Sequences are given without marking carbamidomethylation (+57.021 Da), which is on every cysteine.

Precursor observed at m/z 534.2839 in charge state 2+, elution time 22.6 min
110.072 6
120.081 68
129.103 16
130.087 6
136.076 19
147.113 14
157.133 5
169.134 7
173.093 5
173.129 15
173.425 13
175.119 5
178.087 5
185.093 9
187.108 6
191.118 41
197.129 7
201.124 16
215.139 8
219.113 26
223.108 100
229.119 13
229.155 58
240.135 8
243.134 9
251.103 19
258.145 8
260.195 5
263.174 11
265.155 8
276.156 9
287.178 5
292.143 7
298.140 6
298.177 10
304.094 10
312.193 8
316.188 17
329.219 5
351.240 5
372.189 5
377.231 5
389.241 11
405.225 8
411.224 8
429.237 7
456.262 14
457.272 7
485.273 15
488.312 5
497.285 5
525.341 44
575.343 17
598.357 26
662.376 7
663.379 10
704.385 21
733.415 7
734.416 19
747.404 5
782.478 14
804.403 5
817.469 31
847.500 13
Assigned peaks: y1-H2O (129.10) | y1-NH3 (130.09) | imm Y (136.08) | y1 (147.11) | a2 (223.11) | b2 (251.10) | y2-H2O (258.15) | y2 (276.16) | y3 (389.24) | internal LESV (429.24) | y4 (488.31) | y5 (575.34) | y6 (704.39) | y7 (817.47)
Proposed peptides:
1. SYLESVIEK, probability 0.99
Mods: none
Formula: C48H78N10O17
Calculated mass: 1066.5546 Da
Intensity explained: 31%
Backbone bonds with an ion: 7 of 8
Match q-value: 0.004
Termini: one end was not made by the enzyme

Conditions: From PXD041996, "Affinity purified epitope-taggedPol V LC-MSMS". The sample derives from Arabidopsis thaliana. Sample conditions: strain: T87 cell line; material: cultured cells; genotype: stably expressing 3xFLAG-10xHis-NRPE1 and GFP; extract: anti-FLAG affinity purified Pol V complex; medium: JPL3 medium. Digest: trypsin. MS/MS on Q Exactive, fragmentation by HCD.